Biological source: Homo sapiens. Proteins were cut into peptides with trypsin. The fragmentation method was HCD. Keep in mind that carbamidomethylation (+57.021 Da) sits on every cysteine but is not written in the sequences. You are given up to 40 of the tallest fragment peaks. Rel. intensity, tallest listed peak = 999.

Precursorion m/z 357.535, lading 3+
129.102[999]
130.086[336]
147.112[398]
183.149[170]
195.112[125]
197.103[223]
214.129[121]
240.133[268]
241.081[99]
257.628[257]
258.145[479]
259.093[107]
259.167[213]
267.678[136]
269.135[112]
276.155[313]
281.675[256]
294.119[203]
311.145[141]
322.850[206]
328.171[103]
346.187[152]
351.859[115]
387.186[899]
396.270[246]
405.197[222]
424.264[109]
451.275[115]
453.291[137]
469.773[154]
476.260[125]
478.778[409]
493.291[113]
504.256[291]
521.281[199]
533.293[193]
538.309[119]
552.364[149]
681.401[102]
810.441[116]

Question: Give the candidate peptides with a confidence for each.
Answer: NGRPLKEEK 99%

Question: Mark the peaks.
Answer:
- 129.10: y1-H2O
- 130.09: y1-NH3
- 147.11: y1
- 214.13: int. GR
- 241.08: int. EE-H2O
- 258.15: y2-H2O
- 259.09: int. EE
- 276.16: y2
- 311.15: b3-NH3
- 328.17: b3
- 351.86: prec-NH3^3+
- 387.19: y3-H2O
- 405.20: y3
- 424.26: int. GRPL
- 469.77: y8-H2O^2+
- 478.78: y8^2+
- 521.28: b5-NH3
- 533.29: y4
- 538.31: b5

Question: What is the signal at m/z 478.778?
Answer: The identity of the m/z 478.778 peak is y8^2+: the last 8 residues (GRPLKEEK), charge 2+.

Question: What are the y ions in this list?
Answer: y1, y2, y3, y4 and y8.

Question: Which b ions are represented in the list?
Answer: b3 and b5.